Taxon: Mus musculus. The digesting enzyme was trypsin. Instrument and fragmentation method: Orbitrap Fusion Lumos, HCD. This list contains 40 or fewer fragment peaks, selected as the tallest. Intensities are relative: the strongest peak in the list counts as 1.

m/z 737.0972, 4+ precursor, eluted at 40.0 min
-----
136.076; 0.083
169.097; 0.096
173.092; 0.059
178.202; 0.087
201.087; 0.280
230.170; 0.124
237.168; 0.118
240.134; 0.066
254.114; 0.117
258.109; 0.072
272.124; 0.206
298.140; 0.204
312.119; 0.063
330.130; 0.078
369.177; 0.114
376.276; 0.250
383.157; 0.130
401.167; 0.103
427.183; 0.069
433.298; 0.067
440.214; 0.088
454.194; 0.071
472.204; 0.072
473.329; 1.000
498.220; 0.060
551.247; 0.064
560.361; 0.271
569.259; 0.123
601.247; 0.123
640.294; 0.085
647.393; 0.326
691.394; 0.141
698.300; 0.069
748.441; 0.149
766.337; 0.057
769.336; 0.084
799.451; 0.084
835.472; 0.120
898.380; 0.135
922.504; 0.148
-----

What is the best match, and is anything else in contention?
{"EAAEAEPAEPSSPAAEAEGASASSTSSPK[TMT6plex]": "secure, 99%"}

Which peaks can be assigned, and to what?
int. PA (169.097); a2 (173.092); b2 (201.087); tag ion (230.170); y2^2+ (237.168); int. PAA (240.134); b3-18 (254.114); int. AEG (258.109); b3 (272.124); int. AEP (298.140); int. EAE-18 (312.119); int. EAE (330.130); int. AEPA (369.177); y1 (376.276); b4-18 (383.157); b4 (401.167); int. EAEP (427.183); int. PSSPA (440.214); b5-18 (454.194); b5 (472.204); y2 (473.329); y3 (560.361); int. PAEPSS (569.259); b6 (601.247); y4 (647.393); b7 (698.300); y5 (748.441); b8 (769.336); y6 (835.472); b9 (898.380); y7 (922.504)

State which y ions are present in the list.
y1, y2, y3, y4, y5, y6 and y7.